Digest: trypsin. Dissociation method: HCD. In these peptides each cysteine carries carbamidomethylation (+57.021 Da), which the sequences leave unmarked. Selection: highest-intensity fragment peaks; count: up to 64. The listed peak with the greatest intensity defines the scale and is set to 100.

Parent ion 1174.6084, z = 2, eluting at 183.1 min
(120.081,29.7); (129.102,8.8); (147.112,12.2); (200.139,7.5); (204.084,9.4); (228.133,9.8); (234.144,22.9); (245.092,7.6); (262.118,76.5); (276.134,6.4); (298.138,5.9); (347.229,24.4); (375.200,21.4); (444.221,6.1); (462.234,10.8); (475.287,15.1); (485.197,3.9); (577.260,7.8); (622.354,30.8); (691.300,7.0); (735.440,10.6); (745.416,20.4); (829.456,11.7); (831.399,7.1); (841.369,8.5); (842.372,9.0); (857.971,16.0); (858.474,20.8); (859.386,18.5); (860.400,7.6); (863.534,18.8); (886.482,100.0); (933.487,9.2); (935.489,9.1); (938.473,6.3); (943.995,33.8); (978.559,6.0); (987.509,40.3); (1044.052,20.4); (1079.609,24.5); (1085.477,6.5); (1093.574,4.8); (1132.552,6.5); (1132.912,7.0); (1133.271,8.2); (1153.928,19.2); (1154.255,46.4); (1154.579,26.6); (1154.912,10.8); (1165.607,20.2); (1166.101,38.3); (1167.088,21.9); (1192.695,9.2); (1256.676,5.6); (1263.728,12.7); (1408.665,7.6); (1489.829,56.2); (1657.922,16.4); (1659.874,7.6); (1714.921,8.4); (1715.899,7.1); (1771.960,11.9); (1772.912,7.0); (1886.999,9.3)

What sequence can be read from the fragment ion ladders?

The precursor at m/z 1174.6084 with charge 2+ has a neutral mass of 2347.202 Da.

With water plus a proton (19.018) as the starting point, the y ladder from the C-terminus reads:
y1 147.112: +128.094 = K
y2 234.144: +87.032 = S
y3 347.229: +113.085 = L/I
y4 475.287: +128.058 = Q
y5 622.354: +147.067 = F
y6 735.440: +113.086 = L/I
y7 863.534: +128.094 = K
y8 978.559: +115.025 = D
y9 1079.609: +101.050 = T
y10 1192.695: +113.086 = L/I
y11 1263.728: +71.033 = A
y13 1489.829: +226.101 = a gap (could be E + P, in either order)
y15 1657.922: +168.093 = a gap (could be A + P, in either order)
y 1771.960: +114.038 = maybe N, or G + G
From the final y ion to the full peptide (MH+): 576.25 = a gap that this step does not resolve

From the N-terminus, the b series, with one proton (1.007) as its origin:
b2 262.118: +261.111 = a gap (could be F + N, in either order)
b3 375.200: +113.082 = L/I
b4 462.234: +87.034 = S
b5 577.260: +115.026 = maybe D
b 691.300: +114.040 = maybe N, or G + G
b 859.386: +168.086 = a gap (could be A + P, in either order)
b 1085.477: +226.091 = a gap (could be E + P, in either order)

That gives <gap 261.111>LS<gap 115.026><gap 114.040><gap 168.086><gap 226.091>ALTDKLFQLSK; these steps do not settle the rest. Any L could be I.

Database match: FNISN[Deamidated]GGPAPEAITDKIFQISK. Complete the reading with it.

- FN: calculated 261.111, observed 261.111
- N[Deamidated]: calculated 115.027, observed 115.026
- GG: calculated 114.043, observed 114.040
- PA: calculated 168.090, observed 168.086
- PE: calculated 226.095, observed 226.091
The peptide's calculated mass is 2347.206 Da.

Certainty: firm
Fragment ions:
  120.081 immonium F
  129.102 y1-H2O
  147.112 y1
  200.139 internal-NI-CO
  228.133 internal-NI
  234.144 y2
  245.092 b2-NH3
  262.118 b2
  276.134 internal-FQ
  298.138 internal-APE
  347.229 y3
  375.200 b3
  444.221 b4-H2O
  462.234 b4
  475.287 y4
  577.260 b5
  622.354 y5
  691.300 b7
  735.440 y6
  745.416 y13^2+
  829.456 y15^2+
  831.399 a9
  842.372 b9-NH3
  857.971 y16^2+
  858.474 y16^2+ iso1
  859.386 b9
  863.534 y7
  886.482 y17^2+
  935.489 y18-NH3^2+
  943.995 y18^2+
  978.559 y8
  987.509 y19^2+
  1044.052 y20^2+
  1079.609 y9
  1085.477 b11
  1165.607 precursor-H2O^2+
  1166.101 precursor-NH3^2+
  1192.695 y10
  1263.728 y11
  1489.829 y13
  1657.922 y15
  1714.921 y16
  1771.960 y17